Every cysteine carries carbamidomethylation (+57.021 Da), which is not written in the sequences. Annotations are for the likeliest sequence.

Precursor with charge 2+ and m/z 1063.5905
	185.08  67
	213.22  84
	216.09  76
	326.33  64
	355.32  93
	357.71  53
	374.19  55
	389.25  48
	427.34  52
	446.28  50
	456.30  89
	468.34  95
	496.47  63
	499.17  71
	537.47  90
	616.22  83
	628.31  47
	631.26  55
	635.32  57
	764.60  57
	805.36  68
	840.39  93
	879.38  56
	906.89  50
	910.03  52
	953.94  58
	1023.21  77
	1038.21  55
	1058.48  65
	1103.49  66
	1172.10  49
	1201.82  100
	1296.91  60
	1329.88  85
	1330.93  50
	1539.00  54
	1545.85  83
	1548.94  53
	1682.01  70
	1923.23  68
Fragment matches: 1201.82 -> y10+, 1329.88 -> y11+, 1545.85 -> y13+, 213.22 -> b2+, 326.33 -> b3+, 468.34 -> b5+, 1548.94 -> b14-NH3+, 1330.93 -> y11+ isotope
Best match: LVLAALESKPEWVETELAK
Assignment confidence: 90%
Not ruled out: -
PTMs: none | Monoisotopic mass: 2125.1671 Da | Bond coverage: 6 of 18 | Source protein: Uncharacterized protein (DR_1422, Q9RUG4) | Species: Deinococcus radiodurans | Precursor neutral mass: 2125.166 Da

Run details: Enzymatic digestion was performed using trypsin. Acquired with HCD fragmentation. MS2 resolution: low (0.5 m/z tolerance).